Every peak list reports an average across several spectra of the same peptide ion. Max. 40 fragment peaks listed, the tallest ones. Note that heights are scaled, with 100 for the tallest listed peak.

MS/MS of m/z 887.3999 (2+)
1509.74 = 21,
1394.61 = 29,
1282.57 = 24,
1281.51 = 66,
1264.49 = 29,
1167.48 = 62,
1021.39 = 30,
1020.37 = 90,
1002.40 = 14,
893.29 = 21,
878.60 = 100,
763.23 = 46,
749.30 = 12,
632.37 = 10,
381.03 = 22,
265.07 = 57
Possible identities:
* TYDLNFKEENNDGSK	probable, 90%
Mods: none
Theoretical neutral mass: 1772.7853 Da
Matched intensity: 91%
Peak assignments:
265.07 → b2
632.37 → y11-H2O++
763.23 → y7
878.60 → precursor-H2O++
1002.40 → y9-H2O
1020.37 → y9
1021.39 → y9 M+1
1167.48 → y10
1264.49 → y11-NH3
1281.51 → y11
1282.57 → y11 M+1
1394.61 → y12
1509.74 → y13

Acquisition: This one is from Zea mays. Fragmented using HCD. Fragments were measured at unit resolution, so match them within 0.5 m/z.